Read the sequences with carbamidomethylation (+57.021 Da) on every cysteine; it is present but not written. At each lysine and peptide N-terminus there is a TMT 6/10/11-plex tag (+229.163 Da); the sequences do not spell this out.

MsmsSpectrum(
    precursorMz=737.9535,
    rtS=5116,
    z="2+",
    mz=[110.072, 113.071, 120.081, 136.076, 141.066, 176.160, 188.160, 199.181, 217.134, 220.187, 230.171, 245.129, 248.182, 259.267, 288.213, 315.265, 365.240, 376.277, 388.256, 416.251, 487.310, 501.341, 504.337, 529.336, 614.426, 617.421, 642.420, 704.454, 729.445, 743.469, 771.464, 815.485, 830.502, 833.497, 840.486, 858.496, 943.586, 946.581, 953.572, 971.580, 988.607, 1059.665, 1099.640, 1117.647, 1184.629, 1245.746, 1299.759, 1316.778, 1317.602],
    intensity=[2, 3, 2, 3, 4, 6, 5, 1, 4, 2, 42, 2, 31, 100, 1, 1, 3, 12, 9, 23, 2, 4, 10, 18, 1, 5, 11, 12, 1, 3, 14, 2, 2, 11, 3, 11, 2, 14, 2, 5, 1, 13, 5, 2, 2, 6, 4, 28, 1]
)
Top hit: WLLESLQK, probability 0.99
PTMs: only the fixed ones | Error: -2.5 ppm | Matched intensity: 53% | Bonds covered: 7 of 7 | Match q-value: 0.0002 | Residues whose order the peaks leave open: none
Marked peaks:
* 230.17 = tag ion
* 416.25 = b1
* 529.34 = b2
* 946.58 = y6
* 771.46 = b4
* 1059.67 = y7
* 376.28 = y1
* 704.45 = y4
* 642.42 = b3
* 858.50 = b5
* 833.50 = y5
* 504.34 = y2
* 388.26 = a1
* 1099.64 = b7
* 617.42 = y3
* 971.58 = b6
* 501.34 = a2
* 743.47 = a4
* 840.49 = b5-H2O
* 953.57 = b6-H2O
* 943.59 = a6
* 815.49 = y5-H2O
* 830.50 = a5
* 487.31 = y2-NH3
* 614.43 = a3
* 729.45 = precursor-NH3^2

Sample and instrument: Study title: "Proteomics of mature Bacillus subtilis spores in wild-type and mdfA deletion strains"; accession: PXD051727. The analysed material came from Bacillus subtilis PY79. Sample details: strain: PY79; material: mature spores; extract: high pH reversed-phase peptide fraction; fraction: 8. Cleavage enzyme: trypsin. MS instrument: Orbitrap Fusion.